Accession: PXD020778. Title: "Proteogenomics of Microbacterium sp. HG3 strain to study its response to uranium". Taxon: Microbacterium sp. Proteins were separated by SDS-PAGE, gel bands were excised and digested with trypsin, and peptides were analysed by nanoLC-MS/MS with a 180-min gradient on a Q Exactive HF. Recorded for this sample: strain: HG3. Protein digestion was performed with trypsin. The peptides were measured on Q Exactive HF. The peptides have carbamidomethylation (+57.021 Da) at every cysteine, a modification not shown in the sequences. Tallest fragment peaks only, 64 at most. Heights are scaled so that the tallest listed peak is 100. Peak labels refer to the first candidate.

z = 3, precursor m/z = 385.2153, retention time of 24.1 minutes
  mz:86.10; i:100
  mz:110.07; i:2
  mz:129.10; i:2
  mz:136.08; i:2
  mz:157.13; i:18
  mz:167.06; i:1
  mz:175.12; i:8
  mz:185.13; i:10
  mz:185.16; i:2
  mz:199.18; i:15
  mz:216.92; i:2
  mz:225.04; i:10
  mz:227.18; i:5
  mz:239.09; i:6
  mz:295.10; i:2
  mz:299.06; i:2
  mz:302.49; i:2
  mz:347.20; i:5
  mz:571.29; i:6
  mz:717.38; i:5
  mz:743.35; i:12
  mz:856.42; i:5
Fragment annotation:
| m/z | ion |
|---|---|
| 175.12 | y1+ |
| 347.20 | y3+ |
| 571.29 | y5+ |
| 743.35 | y7+ |
| 856.42 | y8+ |
| 185.13 | b2+ |
| 157.13 | a2+ |
| 199.18 | II-CO internal |
| 227.18 | II internal |
| 86.10 | Imm-L/I |
| 110.07 | Imm-H |
Top candidate: LAIIGDSHATR, probability 99%
Modifications: none | Calculated mass: 1152.6251 Da | Precursor neutral mass: 1152.624 Da | Residues the ladder does not order: L1-A2, G5-D6, S7-H8, A9-T10